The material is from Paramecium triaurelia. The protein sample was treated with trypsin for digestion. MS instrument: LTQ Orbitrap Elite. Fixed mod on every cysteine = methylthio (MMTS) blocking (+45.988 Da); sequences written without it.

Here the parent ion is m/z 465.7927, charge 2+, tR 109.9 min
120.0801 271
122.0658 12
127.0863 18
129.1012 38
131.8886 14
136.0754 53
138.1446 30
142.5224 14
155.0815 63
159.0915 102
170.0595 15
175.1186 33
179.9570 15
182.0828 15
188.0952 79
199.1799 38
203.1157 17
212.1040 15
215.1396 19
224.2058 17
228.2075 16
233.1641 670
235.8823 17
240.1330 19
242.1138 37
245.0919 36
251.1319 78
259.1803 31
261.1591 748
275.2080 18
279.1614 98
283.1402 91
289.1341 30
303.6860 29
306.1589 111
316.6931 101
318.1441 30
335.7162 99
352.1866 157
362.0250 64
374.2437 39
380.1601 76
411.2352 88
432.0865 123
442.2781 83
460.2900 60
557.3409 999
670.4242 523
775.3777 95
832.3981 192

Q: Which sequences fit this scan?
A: FLLPGQKK
Confidence in the match: 0.90
Other contenders: n/a

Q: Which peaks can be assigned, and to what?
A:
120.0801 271 immonium F
122.0658 12 unassigned
127.0863 18 int. PG-CO
129.1012 38 y1-H2O+
131.8886 14 unassigned
136.0754 53 unassigned
138.1446 30 unassigned
142.5224 14 unassigned
155.0815 63 int. PG
159.0915 102 unassigned
170.0595 15 unassigned
175.1186 33 unassigned
179.9570 15 unassigned
182.0828 15 unassigned
188.0952 79 unassigned
199.1799 38 unassigned
203.1157 17 unassigned
212.1040 15 unassigned
215.1396 19 unassigned
224.2058 17 unassigned
228.2075 16 unassigned
233.1641 670 a2+
235.8823 17 unassigned
240.1330 19 unassigned
242.1138 37 unassigned
245.0919 36 unassigned
251.1319 78 unassigned
259.1803 31 unassigned
261.1591 748 b2+
275.2080 18 y2+
279.1614 98 unassigned
283.1402 91 int. PGQ
289.1341 30 unassigned
303.6860 29 unassigned
306.1589 111 unassigned
316.6931 101 unassigned
318.1441 30 unassigned
335.7162 99 y6++
352.1866 157 unassigned
362.0250 64 unassigned
374.2437 39 b3+
380.1601 76 unassigned
411.2352 88 int. PGQK
432.0865 123 unassigned
442.2781 83 y4-H2O+
460.2900 60 y4+
557.3409 999 y5+
670.4242 523 y6+
775.3777 95 unassigned
832.3981 192 unassigned

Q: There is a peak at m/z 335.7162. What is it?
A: The m/z 335.7162 peak is y6++, meaning the last 6 residues (LPGQKK), charge 2+.

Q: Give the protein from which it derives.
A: Uncharacterized protein (POCTA_138.1.T0710179, A0A8S1VPL6, Paramecium octaurelia), residues 463 to 470 (other genes whose proteins hold it: 7).

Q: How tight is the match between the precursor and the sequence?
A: The calculated m/z is 465.7922, so the error is +1.1 ppm.